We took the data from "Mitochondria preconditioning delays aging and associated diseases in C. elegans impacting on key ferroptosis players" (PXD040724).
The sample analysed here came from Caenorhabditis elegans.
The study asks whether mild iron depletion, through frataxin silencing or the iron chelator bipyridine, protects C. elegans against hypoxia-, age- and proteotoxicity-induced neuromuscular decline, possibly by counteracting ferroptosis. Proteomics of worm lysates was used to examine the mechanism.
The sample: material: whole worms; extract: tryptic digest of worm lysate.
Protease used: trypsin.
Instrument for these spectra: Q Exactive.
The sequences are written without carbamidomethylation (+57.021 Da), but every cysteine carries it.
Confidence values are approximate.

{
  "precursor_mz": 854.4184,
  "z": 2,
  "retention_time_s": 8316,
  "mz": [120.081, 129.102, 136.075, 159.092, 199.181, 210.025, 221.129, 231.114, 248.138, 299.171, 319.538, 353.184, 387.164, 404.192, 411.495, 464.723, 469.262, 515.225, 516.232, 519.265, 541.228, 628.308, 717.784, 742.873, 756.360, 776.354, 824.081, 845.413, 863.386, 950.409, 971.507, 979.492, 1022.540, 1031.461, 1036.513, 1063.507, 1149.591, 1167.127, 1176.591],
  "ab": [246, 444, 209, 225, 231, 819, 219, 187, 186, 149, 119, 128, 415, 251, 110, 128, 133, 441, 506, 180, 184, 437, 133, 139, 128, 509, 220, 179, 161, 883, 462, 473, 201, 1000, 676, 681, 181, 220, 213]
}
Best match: QFQQLLSSPCWWK, probability 99%
PTMs: only the fixed ones | Chemical formula: C80H114N20O20S | Theoretical neutral mass: 1706.8239 Da | Explained intensity: 44% | Bonds covered: 7 of 12 | Protein's organism: Caenorhabditis elegans | Precursor neutral mass: 1706.822 Da | Stretches of unproven order: Q1-Q3, P9-C10, W11-K13
Ion assignments: 519.265 [y3] | 776.354 [y5] | 863.386 [y6] | 950.409 [y7] | 1063.507 [y8] | 1176.591 [y9] | 404.192 [b3] | 129.102 [y1-H2O] | 387.164 [b3-NH3] | 515.225 [b4-NH3] | 628.308 [b5-NH3] | 248.138 [a2] | 845.413 [parent-H2O++] | 120.081 [F immonium] | 159.092 [W immonium]